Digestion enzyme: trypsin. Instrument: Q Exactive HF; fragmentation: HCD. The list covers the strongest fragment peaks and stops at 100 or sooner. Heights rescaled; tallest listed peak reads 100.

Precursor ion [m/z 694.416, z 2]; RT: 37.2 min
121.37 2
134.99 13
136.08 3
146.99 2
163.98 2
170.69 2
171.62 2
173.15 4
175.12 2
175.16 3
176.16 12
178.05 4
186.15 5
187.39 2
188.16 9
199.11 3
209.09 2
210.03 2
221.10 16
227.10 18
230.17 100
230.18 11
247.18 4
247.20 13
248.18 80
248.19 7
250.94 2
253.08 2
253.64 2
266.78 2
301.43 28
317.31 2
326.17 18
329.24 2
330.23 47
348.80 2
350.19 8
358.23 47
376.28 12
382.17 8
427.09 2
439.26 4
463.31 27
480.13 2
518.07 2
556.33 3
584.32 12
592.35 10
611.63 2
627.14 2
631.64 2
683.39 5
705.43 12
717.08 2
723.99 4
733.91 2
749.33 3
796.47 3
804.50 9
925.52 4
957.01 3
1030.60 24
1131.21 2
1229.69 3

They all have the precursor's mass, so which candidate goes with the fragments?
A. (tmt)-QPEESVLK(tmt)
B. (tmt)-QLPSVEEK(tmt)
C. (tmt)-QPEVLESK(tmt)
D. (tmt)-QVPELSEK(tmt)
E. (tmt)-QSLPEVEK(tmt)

Answer: C
Matched b and y ions stand at 5 for A, 3 for B, 11 for C, 7 for D and 3 for E.

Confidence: 0.99
Matched peaks: 230.17 is intact tag; 326.17 is int(PEV); 330.23 is a1; 358.23 is b1; 376.28 is y1; 439.26 is int(PEVL); 463.31 is y2; 556.33 is a3; 584.32 is b3; 592.35 is y3; 683.39 is b4; 705.43 is y4; 796.47 is b5; 804.50 is y5; 925.52 is b6; 1030.60 is y7